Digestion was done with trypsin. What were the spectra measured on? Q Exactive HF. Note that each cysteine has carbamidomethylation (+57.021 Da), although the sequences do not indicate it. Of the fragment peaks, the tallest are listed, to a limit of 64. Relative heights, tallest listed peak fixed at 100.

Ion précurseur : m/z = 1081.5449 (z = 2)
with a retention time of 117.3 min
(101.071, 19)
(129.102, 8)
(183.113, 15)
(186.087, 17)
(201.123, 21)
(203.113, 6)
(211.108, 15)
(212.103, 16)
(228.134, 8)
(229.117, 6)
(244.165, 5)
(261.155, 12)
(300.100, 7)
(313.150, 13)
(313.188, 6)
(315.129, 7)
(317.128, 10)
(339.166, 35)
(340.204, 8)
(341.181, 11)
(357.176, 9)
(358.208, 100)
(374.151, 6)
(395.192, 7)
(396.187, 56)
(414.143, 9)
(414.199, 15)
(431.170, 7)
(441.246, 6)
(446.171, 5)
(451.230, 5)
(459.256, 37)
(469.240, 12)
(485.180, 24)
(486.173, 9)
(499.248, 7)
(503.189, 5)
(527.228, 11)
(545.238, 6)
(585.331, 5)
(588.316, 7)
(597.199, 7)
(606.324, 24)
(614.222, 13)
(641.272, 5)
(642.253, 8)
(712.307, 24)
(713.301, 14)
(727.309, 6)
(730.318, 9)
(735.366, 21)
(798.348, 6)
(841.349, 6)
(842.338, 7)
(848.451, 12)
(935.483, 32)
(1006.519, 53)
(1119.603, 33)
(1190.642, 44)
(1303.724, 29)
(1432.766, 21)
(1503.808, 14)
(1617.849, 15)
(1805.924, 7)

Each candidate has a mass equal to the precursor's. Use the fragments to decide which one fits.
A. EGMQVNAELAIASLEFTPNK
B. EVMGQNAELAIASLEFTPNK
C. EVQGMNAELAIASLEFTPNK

C
Match counts for b and y ions: 17 for A, 17 for B and 20 for C.

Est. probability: 99%
Assignments: 101.071 (Q immonium) | 129.102 (y1-18) | 186.087 (internal QG) | 201.123 (a2) | 211.108 (b2-18) | 212.103 (internal PN) | 228.134 (internal VQ) | 229.117 (b2) | 261.155 (y2) | 313.150 (internal TPN) | 315.129 (internal NAE) | 317.128 (internal QGM) | 339.166 (b3-18) | 341.181 (y3-17) | 357.176 (b3) | 358.208 (y3) | 374.151 (internal GMNA) | 396.187 (b4-18) | 414.199 (b4) | 431.170 (internal QGMN) | 441.246 (y4-18) | 446.171 (internal MNAE) | 459.256 (y4) | 527.228 (b5-18) | 545.238 (b5) | 588.316 (y5-18) | 606.324 (y5) | 641.272 (b6-18) | 642.253 (b6-17) | 712.307 (b7-18) | 730.318 (b7) | 735.366 (y6) | 841.349 (b8-18) | 842.338 (b8-17) | 848.451 (y7) | 935.483 (y8) | 1006.519 (y9) | 1119.603 (y10) | 1190.642 (y11) | 1303.724 (y12) | 1432.766 (y13) | 1503.808 (y14) | 1617.849 (y15) | 1805.924 (y17)